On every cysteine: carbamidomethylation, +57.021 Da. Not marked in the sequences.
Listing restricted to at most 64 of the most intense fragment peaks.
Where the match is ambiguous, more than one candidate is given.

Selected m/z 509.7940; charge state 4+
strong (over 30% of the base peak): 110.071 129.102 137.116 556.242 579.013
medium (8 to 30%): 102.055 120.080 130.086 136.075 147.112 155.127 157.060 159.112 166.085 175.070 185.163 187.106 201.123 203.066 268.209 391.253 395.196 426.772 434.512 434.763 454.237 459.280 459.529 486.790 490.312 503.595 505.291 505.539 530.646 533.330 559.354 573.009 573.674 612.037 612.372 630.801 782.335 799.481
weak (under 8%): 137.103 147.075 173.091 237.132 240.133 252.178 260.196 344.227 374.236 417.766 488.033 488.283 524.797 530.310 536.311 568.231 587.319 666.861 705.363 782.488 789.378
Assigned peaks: y1 = 147.112, y2 = 260.196, y3 = 374.236, y5 = 559.354, y6^2 = 344.227, y13^3 = 490.312, y14^2 = 799.481, y14^3 = 533.330, y15^3 = 579.013, y15^4 = 434.512, y16^3 = 612.037, y16^4 = 459.280, y17^4 = 488.033, b2 = 203.066, b5 = 568.231, y1-H2O = 129.102, y1-NH3 = 130.086, a2 = 175.070, precursor-H2O^4 = 505.291, precursor-NH3^4 = 505.539, imm E = 102.055, imm H = 110.071, y15^4 isotope = 434.763, y16^4 isotope = 459.529, y17^4 isotope = 488.283, y16^3 isotope = 612.372
Proposed sequence: SDVHEVRKVLGEKGKNIK
Probability correct: 0.99
Elemental formula: C88H154N28O27
Calculated monoisotopic mass: 2035.1538 Da
Share of listed intensity explained: 52%
From protein: Pyruvate kinase PKM (PKM, P14618)
Species: Homo sapiens
Observed mass: 2035.147 Da

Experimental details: The sample is from Homo sapiens. Sample conditions: material: cell lysate; method: SILAC, Q Exactive; silac pair: MCF-10A vs MCF-7. Fragmented by HCD.